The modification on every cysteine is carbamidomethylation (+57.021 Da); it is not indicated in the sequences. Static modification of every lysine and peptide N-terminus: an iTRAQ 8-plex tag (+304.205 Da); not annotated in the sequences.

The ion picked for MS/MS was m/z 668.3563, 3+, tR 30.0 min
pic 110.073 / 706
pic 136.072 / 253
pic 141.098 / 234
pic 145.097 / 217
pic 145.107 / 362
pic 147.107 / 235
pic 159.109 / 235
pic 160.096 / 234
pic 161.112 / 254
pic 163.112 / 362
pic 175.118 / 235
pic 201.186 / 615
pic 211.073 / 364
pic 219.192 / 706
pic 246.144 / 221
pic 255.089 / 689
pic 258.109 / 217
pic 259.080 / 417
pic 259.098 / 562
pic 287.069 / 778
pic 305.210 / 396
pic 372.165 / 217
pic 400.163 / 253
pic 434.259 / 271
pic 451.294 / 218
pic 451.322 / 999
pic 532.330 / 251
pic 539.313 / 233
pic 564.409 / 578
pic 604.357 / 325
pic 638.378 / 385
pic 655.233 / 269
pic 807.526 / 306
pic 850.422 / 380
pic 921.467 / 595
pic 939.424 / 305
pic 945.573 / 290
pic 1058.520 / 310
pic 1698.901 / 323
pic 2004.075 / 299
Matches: {"ADLMDAHLYAFK": 0.90}
Mods: only the fixed ones | Molecular formula: C78[13C]14H143N21[15N]2O24S | Calculated mass: 2002.0807 Da | Bonds covered: 5 of 11 | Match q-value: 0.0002 | Precursor neutral mass: 2002.047 Da | Order taken from the database: A1-L3, M4-D5, L8-F11
Fragment assignments: 451.322 y1, 110.073 imm H, 921.467 b6, 305.210 tag ion, 850.422 b5, 604.357 b3, 1058.520 b7, 945.573 y5

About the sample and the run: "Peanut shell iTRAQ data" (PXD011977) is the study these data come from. Sample source (organism): Arachis hypogaea. Sample conditions: run type: fraction series; material: shell; extract: high-pH reversed-phase peptide fraction; itraq channels: mixed treatment conditions. The sample was digested using trypsin. MS used: TripleTOF 5600.